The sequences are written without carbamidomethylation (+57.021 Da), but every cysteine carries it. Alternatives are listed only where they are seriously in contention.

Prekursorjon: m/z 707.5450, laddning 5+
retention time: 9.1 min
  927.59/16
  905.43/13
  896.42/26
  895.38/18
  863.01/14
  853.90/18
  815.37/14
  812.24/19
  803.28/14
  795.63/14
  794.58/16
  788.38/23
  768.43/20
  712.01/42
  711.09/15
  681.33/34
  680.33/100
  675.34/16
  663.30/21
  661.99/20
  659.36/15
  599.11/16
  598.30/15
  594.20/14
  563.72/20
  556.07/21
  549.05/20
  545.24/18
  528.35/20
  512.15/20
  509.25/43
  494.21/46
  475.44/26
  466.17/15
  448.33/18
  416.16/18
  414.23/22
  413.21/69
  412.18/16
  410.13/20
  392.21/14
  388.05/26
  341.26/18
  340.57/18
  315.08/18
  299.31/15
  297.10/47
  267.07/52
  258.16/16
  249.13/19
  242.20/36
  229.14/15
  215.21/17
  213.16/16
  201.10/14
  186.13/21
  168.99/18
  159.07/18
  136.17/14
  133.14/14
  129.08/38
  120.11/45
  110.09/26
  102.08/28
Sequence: VQEHPASAEFVLKGETEELQANACTNPAVHEK (99%)
Formula: C151H237N43O53S; Theoretical neutral mass: 3532.6893 Da; Precursor mass error: -0.2 ppm; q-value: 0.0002
Labelled peaks: 680.33 (y6); 413.21 (y3); 494.21 (b4); 120.11 (imm(F)); 129.08 (y1-H2O); 681.33 (y6 13C); 110.09 (imm(H)); 475.44 (b9(2+)); 414.23 (y3 13C); 663.30 (y6-NH3); 528.35 (y9(2+)); 512.15 (y4); 895.38 (y8); 448.33 (y8(2+)); 794.58 (y7); 258.16 (y2-H2O)

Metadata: Digest: trypsin. The instrument was Orbitrap Fusion Lumos. Expect fragment mass errors of up to 0.5 m/z.